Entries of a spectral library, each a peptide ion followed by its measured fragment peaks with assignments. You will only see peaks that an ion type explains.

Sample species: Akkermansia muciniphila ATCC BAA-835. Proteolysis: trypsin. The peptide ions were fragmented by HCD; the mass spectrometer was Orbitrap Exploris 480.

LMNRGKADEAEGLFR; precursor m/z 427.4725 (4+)
102.05 40 Imm-E
120.08 27 Imm-F
175.12 29 y1
217.14 23 a2
305.16 14 y2-NH3
322.19 82 y2
435.27 18 y3
443.73 18 b8^2
492.29 100 y4
499.25 8 b9-H2O^2
508.25 14 b9^2
531.93 9 y14^3
543.77 19 b10^2
603.32 51 y5-H2O
621.34 21 y5
Reliability: almost certain, 99%

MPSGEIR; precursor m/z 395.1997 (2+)
104.05 58 Imm-M
157.10 4 internal PS-CO
158.09 1 y1-NH3
175.12 6 y1
185.09 5 internal PS
201.11 6 a2
229.10 2 b2
271.18 2 y2-NH3
274.10 1 internal SGE
288.20 18 y2
316.13 2 b3
320.67 2 y6-H2O^2
329.68 76 y6^2
417.25 2 y3
474.27 19 y4
484.24 2 internal PSGEI
543.29 4 y5-H2O
561.30 83 y5
640.34 5 y6-H2O
641.33 4 y6-NH3
658.35 100 y6
Reliability: almost certain, 99%